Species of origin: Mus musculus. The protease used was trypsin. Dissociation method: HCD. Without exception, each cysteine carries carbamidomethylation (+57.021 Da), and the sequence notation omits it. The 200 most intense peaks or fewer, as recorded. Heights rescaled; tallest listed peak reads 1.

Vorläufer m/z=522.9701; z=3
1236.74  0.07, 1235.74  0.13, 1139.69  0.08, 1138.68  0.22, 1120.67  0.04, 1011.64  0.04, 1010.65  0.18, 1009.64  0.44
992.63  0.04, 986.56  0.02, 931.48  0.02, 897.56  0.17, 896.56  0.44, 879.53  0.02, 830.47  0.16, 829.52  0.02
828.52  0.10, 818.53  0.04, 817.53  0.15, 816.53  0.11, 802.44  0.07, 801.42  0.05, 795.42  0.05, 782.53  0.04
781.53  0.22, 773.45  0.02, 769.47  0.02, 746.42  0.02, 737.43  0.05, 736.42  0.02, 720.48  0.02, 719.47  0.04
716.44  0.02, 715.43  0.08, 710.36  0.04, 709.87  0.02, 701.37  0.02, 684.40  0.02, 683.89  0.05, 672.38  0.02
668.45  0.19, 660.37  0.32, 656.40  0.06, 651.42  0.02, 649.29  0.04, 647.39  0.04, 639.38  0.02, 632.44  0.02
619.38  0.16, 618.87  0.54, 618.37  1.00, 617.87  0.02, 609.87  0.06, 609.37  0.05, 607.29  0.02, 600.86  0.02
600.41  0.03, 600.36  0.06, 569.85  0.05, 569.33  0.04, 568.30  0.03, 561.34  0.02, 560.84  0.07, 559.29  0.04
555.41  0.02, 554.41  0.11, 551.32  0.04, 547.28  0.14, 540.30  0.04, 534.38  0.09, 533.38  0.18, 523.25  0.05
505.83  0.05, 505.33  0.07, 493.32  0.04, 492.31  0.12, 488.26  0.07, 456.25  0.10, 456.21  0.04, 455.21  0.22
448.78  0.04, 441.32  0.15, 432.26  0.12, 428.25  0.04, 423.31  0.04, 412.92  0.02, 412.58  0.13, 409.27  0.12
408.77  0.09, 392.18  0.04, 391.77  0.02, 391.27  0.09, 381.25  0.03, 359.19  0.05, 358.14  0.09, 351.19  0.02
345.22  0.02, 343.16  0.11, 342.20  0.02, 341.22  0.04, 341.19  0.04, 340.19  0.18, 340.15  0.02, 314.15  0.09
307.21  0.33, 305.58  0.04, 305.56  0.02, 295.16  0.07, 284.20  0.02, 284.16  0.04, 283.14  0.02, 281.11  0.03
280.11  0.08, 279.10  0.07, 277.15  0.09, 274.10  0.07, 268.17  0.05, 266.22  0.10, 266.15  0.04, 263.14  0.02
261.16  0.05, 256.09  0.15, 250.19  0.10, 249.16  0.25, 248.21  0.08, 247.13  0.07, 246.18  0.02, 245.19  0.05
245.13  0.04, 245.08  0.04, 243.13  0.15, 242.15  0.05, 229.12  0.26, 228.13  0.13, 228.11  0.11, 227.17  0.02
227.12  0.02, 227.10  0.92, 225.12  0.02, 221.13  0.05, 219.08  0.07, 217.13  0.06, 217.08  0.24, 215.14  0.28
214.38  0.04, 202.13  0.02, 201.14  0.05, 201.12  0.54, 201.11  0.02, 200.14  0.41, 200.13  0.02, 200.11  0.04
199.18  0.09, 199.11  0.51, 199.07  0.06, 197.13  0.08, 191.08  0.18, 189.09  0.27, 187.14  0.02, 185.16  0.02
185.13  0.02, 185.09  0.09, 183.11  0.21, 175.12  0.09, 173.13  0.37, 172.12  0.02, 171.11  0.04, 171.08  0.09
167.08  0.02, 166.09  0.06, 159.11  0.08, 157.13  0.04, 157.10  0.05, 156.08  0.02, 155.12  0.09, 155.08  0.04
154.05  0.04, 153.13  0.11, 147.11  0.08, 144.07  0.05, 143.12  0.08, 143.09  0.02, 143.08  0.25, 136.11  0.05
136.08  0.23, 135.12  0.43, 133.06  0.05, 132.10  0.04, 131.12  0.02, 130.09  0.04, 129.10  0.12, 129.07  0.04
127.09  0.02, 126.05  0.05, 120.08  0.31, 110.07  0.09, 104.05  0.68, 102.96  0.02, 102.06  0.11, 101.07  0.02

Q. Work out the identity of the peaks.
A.
ion	m/z
y1	153.13
y2	250.19
y3	307.21
y4	441.32
y5	554.41
y6	668.45
y7	781.53
y7^2	391.27
y8	896.56
y8^2	448.78
y9	1009.64
y9^2	505.33
y10	1138.68
y10^2	569.85
y11	1235.74
y11^2	618.37
y11^3	412.58
y12^2	683.89
b2	201.12
y1-H2O	135.12
y1-NH3	136.11
y4-H2O	423.31
y6-NH3	651.42
y8-NH3	879.53
y10-H2O	1120.67
y10-H2O^2	560.84
y11-H2O^2	609.37
b2-H2O	183.11
b3-H2O	314.15
a2	173.13
int PEI	340.19
int LNL	341.22
int IDL	342.20
int DLN	343.16
int MPE	358.14
int PEID	455.21
int IDLN	456.25
int PEIDL	568.30
imm(E)	102.06
imm(M)	104.05
b2 isotope	202.13
y7^2 isotope	391.77
y11^3 isotope	412.92
int PEID isotope	456.21
y9^2 isotope	505.83
y5 isotope	555.41
y10-H2O^2 isotope	561.34
y11-H2O^2 isotope	609.87
y11^2 isotope	618.87
y11^2 2nd isotope	619.38
y12^2 isotope	684.40
y7 isotope	782.53
y8 isotope	897.56
y9 isotope	1010.65
y9 2nd isotope	1011.64
y10 isotope	1139.69
y11 isotope	1236.74

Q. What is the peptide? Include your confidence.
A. ISMPEIDLNLK(+6.02)GPK(+6.02)
Probability: 99%